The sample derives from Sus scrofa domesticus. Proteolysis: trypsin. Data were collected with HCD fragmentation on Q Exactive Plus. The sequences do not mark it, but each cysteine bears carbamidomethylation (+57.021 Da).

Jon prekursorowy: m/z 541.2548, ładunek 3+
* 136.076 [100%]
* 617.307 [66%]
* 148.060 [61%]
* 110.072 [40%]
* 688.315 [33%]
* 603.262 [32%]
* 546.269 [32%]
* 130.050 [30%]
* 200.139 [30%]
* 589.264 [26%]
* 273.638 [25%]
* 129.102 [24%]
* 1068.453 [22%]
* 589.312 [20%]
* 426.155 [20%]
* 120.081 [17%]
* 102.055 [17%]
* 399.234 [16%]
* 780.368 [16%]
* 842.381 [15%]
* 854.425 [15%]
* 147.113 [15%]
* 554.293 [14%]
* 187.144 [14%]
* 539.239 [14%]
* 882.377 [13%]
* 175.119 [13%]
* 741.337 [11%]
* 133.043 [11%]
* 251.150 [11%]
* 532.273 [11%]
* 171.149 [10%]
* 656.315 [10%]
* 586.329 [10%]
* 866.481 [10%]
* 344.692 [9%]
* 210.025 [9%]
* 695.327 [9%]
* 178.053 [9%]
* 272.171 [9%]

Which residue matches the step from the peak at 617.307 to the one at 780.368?
Spacing 163.061 -> tyrosine (Y), residue mass 163.063.

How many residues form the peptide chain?
13 residues long.

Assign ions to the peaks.
148.060 -> y1; 554.293 -> y5; 842.381 -> y7; 399.234 -> b3; 546.269 -> b4; 273.638 -> b4^2; 617.307 -> b5; 780.368 -> b6; 1068.453 -> b8; 603.262 -> b9^2; 688.315 -> b11^2; 130.050 -> y1-H2O; 589.312 -> a5; 251.150 -> HI internal; 426.155 -> CQH internal; 539.239 -> CQHI internal; 102.055 -> immonium E; 110.072 -> immonium H; 133.043 -> immonium C(cam); 136.076 -> immonium Y

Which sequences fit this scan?
RLEM[+15.9949]AYCQHIGVE (99%)

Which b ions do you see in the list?
b3, b4, b5, b6, b8, b9 and b11.